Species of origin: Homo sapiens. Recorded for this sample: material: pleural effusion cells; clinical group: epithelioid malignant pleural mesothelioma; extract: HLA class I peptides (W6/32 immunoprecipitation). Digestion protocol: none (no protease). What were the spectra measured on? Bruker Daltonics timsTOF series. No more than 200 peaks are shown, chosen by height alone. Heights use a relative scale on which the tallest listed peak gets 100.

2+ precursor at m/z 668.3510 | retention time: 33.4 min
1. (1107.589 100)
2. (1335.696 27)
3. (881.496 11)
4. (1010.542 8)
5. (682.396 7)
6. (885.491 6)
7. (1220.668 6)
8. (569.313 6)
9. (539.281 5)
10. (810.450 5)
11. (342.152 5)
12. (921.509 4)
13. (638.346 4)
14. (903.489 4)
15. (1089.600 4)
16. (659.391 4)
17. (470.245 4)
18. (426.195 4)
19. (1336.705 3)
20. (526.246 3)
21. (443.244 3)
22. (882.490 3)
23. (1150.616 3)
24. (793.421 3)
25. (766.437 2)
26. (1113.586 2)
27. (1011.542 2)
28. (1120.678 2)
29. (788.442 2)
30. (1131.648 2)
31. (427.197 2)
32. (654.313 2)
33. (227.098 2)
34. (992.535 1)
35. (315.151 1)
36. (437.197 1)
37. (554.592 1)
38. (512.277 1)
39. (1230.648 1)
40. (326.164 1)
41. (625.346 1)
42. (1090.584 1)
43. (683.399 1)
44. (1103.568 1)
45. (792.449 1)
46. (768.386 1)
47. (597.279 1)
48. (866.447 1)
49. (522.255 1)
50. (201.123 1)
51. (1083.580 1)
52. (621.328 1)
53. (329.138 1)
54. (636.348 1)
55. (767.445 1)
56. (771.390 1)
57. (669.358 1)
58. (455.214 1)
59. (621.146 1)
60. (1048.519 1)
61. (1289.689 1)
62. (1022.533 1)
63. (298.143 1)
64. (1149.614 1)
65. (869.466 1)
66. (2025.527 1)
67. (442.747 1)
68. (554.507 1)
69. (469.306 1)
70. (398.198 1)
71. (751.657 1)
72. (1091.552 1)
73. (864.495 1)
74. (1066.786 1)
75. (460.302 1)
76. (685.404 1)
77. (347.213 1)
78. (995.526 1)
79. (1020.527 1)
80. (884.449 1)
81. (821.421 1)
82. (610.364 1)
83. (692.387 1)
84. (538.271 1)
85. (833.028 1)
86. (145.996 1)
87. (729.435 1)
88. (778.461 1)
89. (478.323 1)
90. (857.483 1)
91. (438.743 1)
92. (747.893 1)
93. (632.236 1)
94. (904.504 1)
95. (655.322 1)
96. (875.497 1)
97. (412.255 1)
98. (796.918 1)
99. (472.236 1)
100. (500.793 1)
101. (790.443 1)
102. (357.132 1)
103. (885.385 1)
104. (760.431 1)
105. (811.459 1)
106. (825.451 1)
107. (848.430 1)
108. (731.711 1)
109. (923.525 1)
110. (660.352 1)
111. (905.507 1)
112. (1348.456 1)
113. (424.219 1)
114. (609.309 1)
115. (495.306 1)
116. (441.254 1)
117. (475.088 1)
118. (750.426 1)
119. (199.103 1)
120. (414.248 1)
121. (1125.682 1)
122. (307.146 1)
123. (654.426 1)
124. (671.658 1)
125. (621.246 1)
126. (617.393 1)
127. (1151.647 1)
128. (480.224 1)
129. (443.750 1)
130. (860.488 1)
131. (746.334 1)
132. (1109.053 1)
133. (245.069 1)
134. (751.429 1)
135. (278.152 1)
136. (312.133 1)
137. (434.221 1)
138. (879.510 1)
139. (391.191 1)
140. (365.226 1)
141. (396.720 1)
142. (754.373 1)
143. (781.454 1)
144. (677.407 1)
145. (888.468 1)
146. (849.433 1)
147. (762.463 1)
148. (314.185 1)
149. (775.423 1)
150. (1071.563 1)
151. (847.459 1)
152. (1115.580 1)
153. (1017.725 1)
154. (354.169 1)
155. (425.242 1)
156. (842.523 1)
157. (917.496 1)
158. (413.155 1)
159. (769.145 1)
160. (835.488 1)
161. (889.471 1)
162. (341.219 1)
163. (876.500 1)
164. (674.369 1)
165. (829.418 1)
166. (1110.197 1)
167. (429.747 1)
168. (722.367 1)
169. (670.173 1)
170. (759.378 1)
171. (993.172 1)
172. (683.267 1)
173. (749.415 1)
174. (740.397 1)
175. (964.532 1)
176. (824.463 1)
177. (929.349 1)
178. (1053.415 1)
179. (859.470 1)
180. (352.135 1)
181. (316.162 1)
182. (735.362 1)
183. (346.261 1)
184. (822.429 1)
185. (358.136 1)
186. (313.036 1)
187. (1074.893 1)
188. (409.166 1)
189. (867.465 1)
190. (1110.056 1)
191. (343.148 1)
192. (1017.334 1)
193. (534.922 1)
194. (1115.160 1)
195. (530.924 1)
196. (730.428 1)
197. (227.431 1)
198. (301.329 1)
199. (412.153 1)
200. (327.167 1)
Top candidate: DLPEAQIVKHW (confident)
PTMs: none
Monoisotopic mass: 1334.6983 Da
Error: -8.1 ppm
Intensity explained: 70%
Cleavages seen: 9 of 10
Source protein: Nuclear pore complex protein Nup98-Nup96 (NUP98, P52948)
Position in protein: 1259-1269
Protein's organism: Homo sapiens
Neutral mass: 1334.687 Da
Order taken from the database: H10-W11
Peak identities:
mz,ion
342.15,y(2)
470.25,y(3)
569.31,y(4)
682.40,y(5)
810.45,y(6)
881.50,y(7)
441.25,y(7)^2+
1010.54,y(8)
1107.59,y(9)
1220.67,y(10)
326.16,b(3)
455.21,b(4)
526.25,b(5)
654.31,b(6)
866.45,b(8)
793.42,y(6)-17
992.54,y(8)-18
1089.60,y(9)-18
1090.58,y(9)-17
437.20,b(4)-18
848.43,b(8)-18
1113.59,b(10)-18
201.12,a(2)
1335.70,prec
199.10,PE-28 internal
227.10,PE internal
329.14,EAQ internal
341.22,QIV internal
365.23,VKH internal
412.26,AQIV internal
426.20,PEAQ internal
469.31,QIVK internal
539.28,PEAQI internal
638.35,PEAQIV internal
327.17,b(3) isotope
427.20,PEAQ internal isotope
655.32,b(6) isotope
683.40,y(5) isotope
811.46,y(6) isotope
849.43,b(8)-18 isotope
867.47,b(8) isotope
882.49,y(7) isotope
1011.54,y(8) isotope
1336.71,prec isotope